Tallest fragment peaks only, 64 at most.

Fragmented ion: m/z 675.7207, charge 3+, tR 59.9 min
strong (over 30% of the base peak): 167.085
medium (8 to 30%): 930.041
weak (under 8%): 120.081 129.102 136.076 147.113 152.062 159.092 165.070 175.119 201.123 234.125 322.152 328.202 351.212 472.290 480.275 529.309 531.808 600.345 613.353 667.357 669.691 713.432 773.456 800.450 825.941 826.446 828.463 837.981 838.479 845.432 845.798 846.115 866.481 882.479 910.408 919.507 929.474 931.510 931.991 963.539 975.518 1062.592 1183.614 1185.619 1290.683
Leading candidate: KTVRDISYVLATNIYLR, 0.90
Formula: C92H153N25O26; Bonds covered: 6 of 16; Protein's organism: Homo sapiens; Stretches of unproven order: K1-D5, L10-L16
Peak identities: 136.076 [imm Y], 175.119 [y1], 531.808 [b9++], 600.345 [b5], 613.353 [y10++], 713.432 [b6], 800.450 [b7], 963.539 [b8], 1062.592 [b9]

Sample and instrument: The sample comes from Homo sapiens. Digested with trypsin. Fragmentation by HCD; spectra measured on Orbitrap Fusion Lumos.